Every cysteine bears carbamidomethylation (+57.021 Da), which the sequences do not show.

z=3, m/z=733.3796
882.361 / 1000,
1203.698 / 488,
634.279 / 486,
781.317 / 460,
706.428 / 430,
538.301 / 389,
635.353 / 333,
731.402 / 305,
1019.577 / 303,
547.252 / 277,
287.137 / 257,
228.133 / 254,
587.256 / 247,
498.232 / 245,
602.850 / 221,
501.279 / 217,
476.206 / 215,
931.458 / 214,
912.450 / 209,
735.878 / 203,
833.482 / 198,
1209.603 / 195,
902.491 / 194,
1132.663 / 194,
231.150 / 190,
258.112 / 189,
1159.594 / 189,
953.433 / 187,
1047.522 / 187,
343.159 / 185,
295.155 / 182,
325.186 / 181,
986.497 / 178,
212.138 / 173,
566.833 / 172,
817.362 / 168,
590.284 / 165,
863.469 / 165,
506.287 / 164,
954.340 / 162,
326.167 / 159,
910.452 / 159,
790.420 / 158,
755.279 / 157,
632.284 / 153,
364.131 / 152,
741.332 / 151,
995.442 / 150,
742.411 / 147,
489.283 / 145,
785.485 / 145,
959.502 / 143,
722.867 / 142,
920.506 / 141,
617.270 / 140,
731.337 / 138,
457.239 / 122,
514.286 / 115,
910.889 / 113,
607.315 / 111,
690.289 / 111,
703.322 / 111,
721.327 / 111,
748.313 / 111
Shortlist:
1. KYLSDILSVLALTM[Oxidation]SADGER, 0.90
Formula: C95H160N24O33S
Theoretical neutral mass: 2197.1300 Da
Precursor error: -5.9 ppm
Matched intensity: 40%
Cleavages seen: 11 of 19
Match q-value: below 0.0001
Protein match: 26S proteasome non-ATPase regulatory subunit 2 homolog A (RPN1A, Q9SIV2)
Observed mass: 2197.117 Da
Stretches of unproven order: K1-D5, D17-R20
Assignments: 287.14 y_2-NH3, 295.16 b_5-H2O²⁺, 476.21 y_4, 498.23 y_9²⁺, 501.28 b_9-H2O²⁺, 547.25 y_5, 566.83 b_10²⁺, 590.28 y_11²⁺, 607.32 b_5, 634.28 y_6, 781.32 y_7, 833.48 b_7, 882.36 y_8, 902.49 b_8-H2O, 920.51 b_8, 995.44 y_9, 1019.58 b_9, 1132.66 b_10, 1203.70 b_11

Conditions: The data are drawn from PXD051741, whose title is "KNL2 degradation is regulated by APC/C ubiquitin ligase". The sample is from Arabidopsis thaliana. Experimental condition: extract: IgG bead affinity purification, in-gel tryptic digest. The enzyme used for digestion was trypsin. The instrument was maXis.